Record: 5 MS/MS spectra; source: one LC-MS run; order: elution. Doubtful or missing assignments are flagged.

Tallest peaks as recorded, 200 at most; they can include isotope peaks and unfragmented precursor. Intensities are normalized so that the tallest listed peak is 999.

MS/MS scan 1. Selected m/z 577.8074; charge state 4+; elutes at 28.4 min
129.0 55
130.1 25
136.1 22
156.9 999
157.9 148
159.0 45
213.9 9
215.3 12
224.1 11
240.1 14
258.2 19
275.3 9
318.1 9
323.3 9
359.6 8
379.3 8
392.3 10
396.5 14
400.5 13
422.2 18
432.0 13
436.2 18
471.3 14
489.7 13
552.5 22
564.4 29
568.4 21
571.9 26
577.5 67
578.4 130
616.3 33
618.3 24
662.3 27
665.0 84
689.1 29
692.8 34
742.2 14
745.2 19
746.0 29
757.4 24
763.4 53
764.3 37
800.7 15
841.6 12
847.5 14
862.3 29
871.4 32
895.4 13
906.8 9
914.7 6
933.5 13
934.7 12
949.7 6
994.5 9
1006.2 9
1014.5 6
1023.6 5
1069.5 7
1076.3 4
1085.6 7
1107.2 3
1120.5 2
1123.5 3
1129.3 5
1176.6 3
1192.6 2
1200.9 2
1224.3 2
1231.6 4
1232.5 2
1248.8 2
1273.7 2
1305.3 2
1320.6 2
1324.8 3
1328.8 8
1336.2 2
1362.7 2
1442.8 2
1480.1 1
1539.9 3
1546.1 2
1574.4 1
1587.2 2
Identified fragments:
m/z 662.3: y6
m/z 552.5: y10(2+)
m/z 616.3: y11(2+) +Q
m/z 665.0: y12(2+) +P
m/z 763.4: y14(2+) +VP
m/z 129.0: y1-H2O
m/z 871.4: b16-H2O(2+)
Proposed sequence: HSQNGFIVPPQPEKSLIGMTK
Match probability: 85%
Formula: C103H166N28O30S
Theoretical neutral mass: 2307.2045 Da
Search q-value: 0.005

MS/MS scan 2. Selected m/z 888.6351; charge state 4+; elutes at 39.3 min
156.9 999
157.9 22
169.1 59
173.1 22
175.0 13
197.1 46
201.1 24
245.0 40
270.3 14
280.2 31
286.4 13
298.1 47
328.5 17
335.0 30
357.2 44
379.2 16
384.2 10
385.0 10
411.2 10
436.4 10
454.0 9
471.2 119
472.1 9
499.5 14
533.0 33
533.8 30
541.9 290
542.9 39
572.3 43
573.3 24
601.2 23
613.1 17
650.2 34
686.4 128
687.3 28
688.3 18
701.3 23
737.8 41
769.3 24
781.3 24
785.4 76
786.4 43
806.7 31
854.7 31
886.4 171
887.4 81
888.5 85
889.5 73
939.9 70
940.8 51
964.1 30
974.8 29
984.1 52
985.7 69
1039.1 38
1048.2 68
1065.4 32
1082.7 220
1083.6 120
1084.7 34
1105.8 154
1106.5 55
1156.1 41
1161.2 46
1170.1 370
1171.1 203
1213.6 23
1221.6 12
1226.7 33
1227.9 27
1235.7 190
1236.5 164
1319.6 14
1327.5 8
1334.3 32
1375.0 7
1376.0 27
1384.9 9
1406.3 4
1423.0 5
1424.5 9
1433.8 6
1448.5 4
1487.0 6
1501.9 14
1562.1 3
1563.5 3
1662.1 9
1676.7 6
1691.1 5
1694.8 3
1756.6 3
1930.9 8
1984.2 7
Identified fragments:
m/z 471.2: y4
m/z 686.4: y6 +NT
m/z 785.4: y7 +V
m/z 886.4: y8 +T
m/z 985.7: y9 +V
m/z 1082.7: y10 +P
m/z 541.9: y10(2+)
m/z 201.1: b2 +AE
m/z 781.3: b14(2+)
m/z 939.9: b17(2+) +DSD
m/z 1048.2: b19(2+) +SE
m/z 1105.8: b20(2+) +D
m/z 1170.1: b21(2+) +E
m/z 1235.7: b22(2+) +M
m/z 156.9: y1-H2O
m/z 1039.1: b19-H2O(2+)
m/z 173.1: a2
m/z 472.1: y4 M+1
m/z 687.3: y6 M+1
m/z 786.4: y7 M+1
m/z 887.4: y8 M+1
m/z 1083.6: y10 M+1
Proposed sequence: AERPEKDSETSSEDDSDSEDEMPVTVNTPQAR
Match probability: 99%
Formula: C140H223N41O65S
Theoretical neutral mass: 3550.5125 Da
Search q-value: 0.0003

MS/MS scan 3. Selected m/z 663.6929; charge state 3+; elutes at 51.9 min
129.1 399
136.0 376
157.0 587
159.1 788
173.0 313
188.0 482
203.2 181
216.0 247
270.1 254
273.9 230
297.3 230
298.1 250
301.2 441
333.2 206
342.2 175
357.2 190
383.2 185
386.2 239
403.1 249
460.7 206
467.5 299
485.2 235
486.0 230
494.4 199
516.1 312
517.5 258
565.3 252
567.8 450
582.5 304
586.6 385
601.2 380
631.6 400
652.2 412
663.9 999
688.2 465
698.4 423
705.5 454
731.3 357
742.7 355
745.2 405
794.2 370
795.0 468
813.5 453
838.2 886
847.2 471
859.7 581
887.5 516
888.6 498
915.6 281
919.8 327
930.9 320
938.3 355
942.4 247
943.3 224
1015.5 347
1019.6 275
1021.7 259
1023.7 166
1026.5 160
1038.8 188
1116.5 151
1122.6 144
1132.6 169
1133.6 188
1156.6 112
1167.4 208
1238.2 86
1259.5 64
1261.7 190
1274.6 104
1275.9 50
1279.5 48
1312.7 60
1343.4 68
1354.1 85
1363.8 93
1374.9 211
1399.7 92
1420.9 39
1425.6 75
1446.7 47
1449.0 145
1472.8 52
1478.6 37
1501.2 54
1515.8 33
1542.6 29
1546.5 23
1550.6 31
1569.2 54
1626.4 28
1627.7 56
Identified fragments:
m/z 403.1: y3 +KKK
m/z 847.2: y6 +EEW
m/z 1019.6: y8 +TA
m/z 1132.6: y9 +L
m/z 1261.7: y10 +E
m/z 631.6: y10(2+)
m/z 1374.9: y11 +L
m/z 688.2: y11(2+)
m/z 745.2: y12(2+) +N
m/z 838.2: y14(2+) +SV
m/z 887.5: y15(2+) +V
m/z 938.3: y16(2+) +T
m/z 216.0: b2 +NT
m/z 129.1: y1-H2O
m/z 386.2: y3-NH3
m/z 297.3: b3-H2O
m/z 298.1: b3-NH3
m/z 188.0: a2
m/z 794.2: b14(2+) or y13(2+)
m/z 159.1: immonium W
Proposed sequence: NTVSVNLELTAEEWKKK
Match probability: 99%
Formula: C88H145N23O29
Theoretical neutral mass: 1988.0579 Da
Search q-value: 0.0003

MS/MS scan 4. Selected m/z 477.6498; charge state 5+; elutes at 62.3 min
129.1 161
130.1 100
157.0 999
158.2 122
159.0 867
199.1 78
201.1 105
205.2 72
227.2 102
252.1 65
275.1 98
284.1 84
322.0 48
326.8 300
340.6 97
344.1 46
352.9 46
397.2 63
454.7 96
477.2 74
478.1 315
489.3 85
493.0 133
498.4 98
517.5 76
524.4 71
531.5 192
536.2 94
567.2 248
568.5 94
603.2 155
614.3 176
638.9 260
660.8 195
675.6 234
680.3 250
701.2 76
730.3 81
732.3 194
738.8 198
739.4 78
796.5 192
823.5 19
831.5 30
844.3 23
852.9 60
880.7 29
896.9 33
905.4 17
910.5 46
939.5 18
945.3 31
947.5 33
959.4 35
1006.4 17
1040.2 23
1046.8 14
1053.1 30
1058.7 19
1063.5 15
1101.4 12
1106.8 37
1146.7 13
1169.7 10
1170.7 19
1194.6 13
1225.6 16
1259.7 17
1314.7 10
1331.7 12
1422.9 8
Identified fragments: -
Proposed sequence: not identified

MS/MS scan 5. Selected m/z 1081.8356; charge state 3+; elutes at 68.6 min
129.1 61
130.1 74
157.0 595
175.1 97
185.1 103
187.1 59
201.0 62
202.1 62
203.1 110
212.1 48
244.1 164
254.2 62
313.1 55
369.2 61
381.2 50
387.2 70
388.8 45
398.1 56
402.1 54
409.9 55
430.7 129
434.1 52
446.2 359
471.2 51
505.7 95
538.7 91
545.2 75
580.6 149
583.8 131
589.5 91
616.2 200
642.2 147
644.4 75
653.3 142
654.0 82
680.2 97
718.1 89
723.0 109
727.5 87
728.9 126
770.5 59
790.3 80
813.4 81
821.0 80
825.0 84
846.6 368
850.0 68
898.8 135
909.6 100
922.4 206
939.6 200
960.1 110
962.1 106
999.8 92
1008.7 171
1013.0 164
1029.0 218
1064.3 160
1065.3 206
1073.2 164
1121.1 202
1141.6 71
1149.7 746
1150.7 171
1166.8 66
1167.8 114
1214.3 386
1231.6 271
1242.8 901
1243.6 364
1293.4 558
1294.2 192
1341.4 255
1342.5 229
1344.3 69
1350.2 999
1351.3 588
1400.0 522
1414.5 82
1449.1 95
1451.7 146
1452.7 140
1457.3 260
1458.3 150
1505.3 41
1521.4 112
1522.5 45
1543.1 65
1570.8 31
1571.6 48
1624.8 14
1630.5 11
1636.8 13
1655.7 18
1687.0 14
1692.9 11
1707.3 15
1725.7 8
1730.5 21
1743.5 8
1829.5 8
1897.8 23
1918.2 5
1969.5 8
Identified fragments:
m/z 175.1: y1 +R
m/z 644.4: y5
m/z 430.7: y7(2+) +TD
m/z 538.7: y9(2+) +TD
m/z 589.5: y10(2+) +T
m/z 653.3: y12(2+) +GA
m/z 718.1: y13(2+) +E
m/z 846.6: y16(2+) +SGI
m/z 939.6: y18(2+) +AD
m/z 1013.0: y19(2+) +F
m/z 1121.1: y21(2+) +SE
m/z 1149.7: y22(2+) +G
m/z 1214.3: y23(2+) +E
m/z 1242.8: y24(2+) +G
m/z 1293.4: y25(2+) +T
m/z 1350.2: y26(2+) +N
m/z 1400.0: y27(2+) +V
m/z 1521.4: y29(2+) +QD
m/z 1571.6: y30(2+) +T
m/z 203.1: b2 +TT
m/z 446.2: b4 +QD
m/z 545.2: b5 +V
m/z 157.0: y1-H2O
m/z 1231.6: y11-NH3
m/z 185.1: b2-H2O
m/z 642.2: b6-NH3
m/z 1457.3: y28(2+) or b29(2+)
Proposed sequence: TTQDVNTGEGSEFADSGIEGATTDTDLLSRR
Match probability: 99%
Formula: C131H211N39O57
Theoretical neutral mass: 3242.4811 Da
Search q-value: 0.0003

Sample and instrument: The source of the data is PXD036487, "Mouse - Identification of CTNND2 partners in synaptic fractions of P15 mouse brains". The sample derives from Mus musculus. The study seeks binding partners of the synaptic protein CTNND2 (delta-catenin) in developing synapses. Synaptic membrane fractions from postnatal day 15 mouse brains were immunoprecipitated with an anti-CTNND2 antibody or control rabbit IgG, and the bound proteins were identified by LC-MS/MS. Brain subcellular fractionation gave CHAPS-solubilised synaptic membranes; co-IP used anti-CTNND2 or IgG cross-linked to protein G magnetic beads; on-bead trypsin/LysC digestion; C18 StageTip desalting; LC-MS/MS on an Orbitrap Fusion. Digestion: trypsin. Fragment spectra were generated by HCD and measured on Orbitrap Fusion. MS2 resolution: low (0.5 m/z tolerance).